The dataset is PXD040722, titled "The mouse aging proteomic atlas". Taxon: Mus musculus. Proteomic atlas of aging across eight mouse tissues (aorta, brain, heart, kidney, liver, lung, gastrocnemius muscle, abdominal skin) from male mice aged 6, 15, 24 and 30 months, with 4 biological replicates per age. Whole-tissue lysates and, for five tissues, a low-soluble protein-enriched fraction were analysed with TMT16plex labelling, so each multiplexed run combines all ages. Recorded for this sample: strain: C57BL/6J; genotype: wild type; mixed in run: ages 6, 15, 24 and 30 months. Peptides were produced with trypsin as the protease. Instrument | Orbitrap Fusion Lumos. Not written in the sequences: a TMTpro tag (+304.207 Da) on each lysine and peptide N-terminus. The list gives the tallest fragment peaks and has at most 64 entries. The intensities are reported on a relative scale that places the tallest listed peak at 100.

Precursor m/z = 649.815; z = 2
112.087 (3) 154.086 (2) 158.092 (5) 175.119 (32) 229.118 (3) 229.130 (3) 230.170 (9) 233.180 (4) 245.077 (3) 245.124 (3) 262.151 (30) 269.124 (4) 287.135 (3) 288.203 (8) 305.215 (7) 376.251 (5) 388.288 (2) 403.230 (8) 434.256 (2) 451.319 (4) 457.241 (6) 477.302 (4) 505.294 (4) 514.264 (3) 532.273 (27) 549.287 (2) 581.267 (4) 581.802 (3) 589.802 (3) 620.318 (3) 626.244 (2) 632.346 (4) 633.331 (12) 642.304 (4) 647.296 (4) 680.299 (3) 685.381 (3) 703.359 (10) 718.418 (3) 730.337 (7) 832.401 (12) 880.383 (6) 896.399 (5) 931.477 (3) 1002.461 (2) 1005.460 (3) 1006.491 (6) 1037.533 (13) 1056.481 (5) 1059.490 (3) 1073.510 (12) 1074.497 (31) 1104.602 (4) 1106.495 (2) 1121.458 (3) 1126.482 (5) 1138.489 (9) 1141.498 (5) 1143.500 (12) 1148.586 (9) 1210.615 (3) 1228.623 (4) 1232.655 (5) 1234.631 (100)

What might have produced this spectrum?
AEM[Oxidation]DEVER
Estimated confidence: 99%

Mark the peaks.
m/z 175.119: y1
m/z 403.230: y3
m/z 532.273: y4
m/z 647.296: y5
m/z 376.251: b1
m/z 505.294: b2
m/z 896.399: b5
m/z 158.092: y1-NH3
m/z 287.135: y2-NH3
m/z 514.264: y4-H2O
m/z 730.337: y6-CH4SO
m/z 703.359: b4-CH4SO
m/z 832.401: b5-CH4SO
m/z 1106.495: b7-H2O
m/z 477.302: a2
m/z 112.087: imm. R-NH3
m/z 305.215: whole tag

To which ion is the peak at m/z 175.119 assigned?
For m/z 175.119, the assignment is y1: the last residue (R), charge 1+.